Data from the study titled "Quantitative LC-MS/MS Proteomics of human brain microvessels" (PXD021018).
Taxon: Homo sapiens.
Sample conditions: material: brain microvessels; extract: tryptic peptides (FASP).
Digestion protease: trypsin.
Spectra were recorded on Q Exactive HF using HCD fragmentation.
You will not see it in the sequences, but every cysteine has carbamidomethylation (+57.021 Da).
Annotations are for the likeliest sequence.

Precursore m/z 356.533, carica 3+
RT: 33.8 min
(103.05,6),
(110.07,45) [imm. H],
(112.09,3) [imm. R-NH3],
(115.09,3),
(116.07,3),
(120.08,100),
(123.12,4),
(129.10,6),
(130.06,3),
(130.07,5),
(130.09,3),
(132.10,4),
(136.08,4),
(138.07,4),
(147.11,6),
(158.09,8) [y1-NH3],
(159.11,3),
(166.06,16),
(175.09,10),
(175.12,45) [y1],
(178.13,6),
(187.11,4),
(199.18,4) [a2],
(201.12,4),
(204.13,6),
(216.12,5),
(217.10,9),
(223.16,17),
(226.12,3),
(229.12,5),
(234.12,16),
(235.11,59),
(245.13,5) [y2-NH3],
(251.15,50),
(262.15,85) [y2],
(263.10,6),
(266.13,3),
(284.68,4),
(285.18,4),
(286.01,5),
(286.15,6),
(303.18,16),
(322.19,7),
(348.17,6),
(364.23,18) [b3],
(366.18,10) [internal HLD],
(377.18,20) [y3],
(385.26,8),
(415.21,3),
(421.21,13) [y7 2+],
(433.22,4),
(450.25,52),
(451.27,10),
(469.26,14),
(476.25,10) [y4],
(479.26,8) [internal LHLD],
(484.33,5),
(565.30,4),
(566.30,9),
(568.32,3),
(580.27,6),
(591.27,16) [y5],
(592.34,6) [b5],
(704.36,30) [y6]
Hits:
1) ILHLDVDSR (confident, 99%)
Molecular formula: C46H78N14O15
Species: Homo sapiens
Cleavage: one end was not made by the enzyme